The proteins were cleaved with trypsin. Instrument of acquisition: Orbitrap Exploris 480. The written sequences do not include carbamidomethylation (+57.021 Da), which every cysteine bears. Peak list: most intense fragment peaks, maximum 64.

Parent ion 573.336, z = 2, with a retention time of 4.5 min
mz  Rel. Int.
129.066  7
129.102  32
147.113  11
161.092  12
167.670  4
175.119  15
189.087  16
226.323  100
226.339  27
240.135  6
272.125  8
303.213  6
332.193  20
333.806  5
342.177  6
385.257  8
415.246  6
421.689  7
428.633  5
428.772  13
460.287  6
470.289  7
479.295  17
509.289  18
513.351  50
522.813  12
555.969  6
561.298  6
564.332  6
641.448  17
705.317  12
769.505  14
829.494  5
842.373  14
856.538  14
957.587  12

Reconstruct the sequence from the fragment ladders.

Since the precursor at m/z 573.336 has charge 2+, its neutral mass is 1144.657 Da.

Reading from the C-terminal end, the y series starts at water plus a proton (19.018):
y1 147.113: +128.095 = K
y2 303.213: +156.100 = R
y4 513.351: +210.138 = a gap (could be L/I + P, in either order)
y5 641.448: +128.097 = K
y6 769.505: +128.057 = Q
y7 856.538: +87.033 = S
y8 957.587: +101.049 = T
Intact peptide (MH+) less the final y ion: 188.08 = a gap (could be G + M, or S + T, in either order)

Together the steps give [188.08 Da]TSQK[210.138 Da]RK, with each open stretch written as its mass.

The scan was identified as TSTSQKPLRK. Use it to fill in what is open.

188.08: TS, 188.080 by calculation
210.138: PL, 210.137 by calculation
Peptide mass: 1144.656 Da (calculated).

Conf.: 99%
Peak annotations: y1-H2O+ (129.10), y1+ (147.11), a2+ (161.09), b2+ (189.09), b3-H2O+ (272.13), y2+ (303.21), y6++ (385.26), y7++ (428.77), y8-H2O++ (470.29), y8++ (479.30), y4+ (513.35), y9++ (522.81), precursor-H2O++ (564.33), y5+ (641.45), y6+ (769.51), y7+ (856.54), y8+ (957.59)